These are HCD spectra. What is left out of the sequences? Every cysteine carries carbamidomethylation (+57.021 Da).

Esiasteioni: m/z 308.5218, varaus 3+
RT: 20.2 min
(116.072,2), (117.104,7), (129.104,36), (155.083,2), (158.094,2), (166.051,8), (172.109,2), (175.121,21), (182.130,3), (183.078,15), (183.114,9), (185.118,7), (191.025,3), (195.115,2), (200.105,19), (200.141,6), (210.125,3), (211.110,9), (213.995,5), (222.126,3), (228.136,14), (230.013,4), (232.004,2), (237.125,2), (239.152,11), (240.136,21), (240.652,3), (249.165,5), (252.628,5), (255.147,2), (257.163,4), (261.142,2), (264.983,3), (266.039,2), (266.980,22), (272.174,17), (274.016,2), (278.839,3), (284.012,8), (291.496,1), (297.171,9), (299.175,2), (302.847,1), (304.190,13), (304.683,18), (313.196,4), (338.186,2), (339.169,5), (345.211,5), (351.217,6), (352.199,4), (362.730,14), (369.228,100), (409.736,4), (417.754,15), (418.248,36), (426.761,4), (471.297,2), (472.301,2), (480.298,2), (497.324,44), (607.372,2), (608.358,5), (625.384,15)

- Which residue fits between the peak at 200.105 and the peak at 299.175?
  The peaks are 99.070 apart, matching valine (V) with residue mass 99.068.

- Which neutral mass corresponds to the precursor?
  922.544 Da, i.e. (m/z − 1.00728) × 3.

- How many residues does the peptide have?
  The peptide is 8 residues long.

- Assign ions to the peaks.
  y1 at 175.121, y2 at 272.174, y3 at 369.228, y3(2+) at 185.118, y4 at 497.324, y4(2+) at 249.165, y5 at 625.384, y5(2+) at 313.196, y6(2+) at 362.730, y7(2+) at 426.761, b2 at 200.105, b3 at 299.175, y1-NH3 at 158.094, y2-NH3 at 255.147, y3-H2O at 351.217, y3-NH3 at 352.199, y4-NH3 at 480.298, y4-NH3(2+) at 240.652, y5-NH3 at 608.358, y5-NH3(2+) at 304.683, y7-NH3(2+) at 418.248, b2-NH3 at 183.078, a2 at 172.109, precursor-NH3(3+) at 302.847, internal PP at 195.115, internal QV-CO at 200.141, internal QV at 228.136, internal QK at 257.163

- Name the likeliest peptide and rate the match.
  * AQVQKPPR, confident, 99%

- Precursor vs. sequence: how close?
  The calculated m/z comes out at 308.5189, for an error of +9.4 ppm.

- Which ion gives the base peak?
  The peak at m/z 369.228 is assigned to y3, which represents the last 3 residues (PPR), charge 1+.

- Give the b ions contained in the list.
  b2 and b3.